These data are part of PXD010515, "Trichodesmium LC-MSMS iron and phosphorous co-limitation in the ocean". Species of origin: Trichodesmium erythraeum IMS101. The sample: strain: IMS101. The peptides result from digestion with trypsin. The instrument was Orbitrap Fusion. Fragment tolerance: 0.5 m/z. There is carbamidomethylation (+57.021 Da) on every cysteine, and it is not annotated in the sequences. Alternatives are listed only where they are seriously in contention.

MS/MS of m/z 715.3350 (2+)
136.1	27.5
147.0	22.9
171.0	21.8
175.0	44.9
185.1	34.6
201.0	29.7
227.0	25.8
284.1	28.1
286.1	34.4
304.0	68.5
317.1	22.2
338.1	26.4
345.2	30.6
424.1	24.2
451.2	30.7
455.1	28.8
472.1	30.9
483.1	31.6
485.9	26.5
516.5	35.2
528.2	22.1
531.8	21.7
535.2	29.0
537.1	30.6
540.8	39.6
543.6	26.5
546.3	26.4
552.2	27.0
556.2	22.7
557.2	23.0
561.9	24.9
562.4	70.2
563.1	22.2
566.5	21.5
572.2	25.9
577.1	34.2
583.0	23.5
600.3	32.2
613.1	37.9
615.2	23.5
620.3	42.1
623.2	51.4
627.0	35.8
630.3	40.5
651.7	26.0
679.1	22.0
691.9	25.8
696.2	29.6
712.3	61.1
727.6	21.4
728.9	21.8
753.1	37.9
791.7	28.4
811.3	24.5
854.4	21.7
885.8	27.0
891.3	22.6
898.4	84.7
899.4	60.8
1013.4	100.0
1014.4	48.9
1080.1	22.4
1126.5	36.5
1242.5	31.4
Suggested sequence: TSDIDSVCTYLR 99%
Modifications: only the fixed ones
Monoisotopic mass: 1428.6555 Da
Error: -0.0 ppm
Intensity explained: 33%
Bond coverage: 8 of 11
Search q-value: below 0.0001
Organism: Trichodesmium erythraeum
Neutral mass: 1428.655 Da
Order taken from the database: T1-D3, Y10-L11
Peak identities: 136.1 Imm-Y, 171.0 b2-H2O, 175.0 y1, 286.1 b3-H2O, 304.0 b3, 451.2 y3, 535.2 y4-NH3, 552.2 y4, 712.3 y5, 811.3 y6, 898.4 y7, 899.4 y7 13C, 1013.4 y8, 1014.4 y8 13C, 1126.5 y9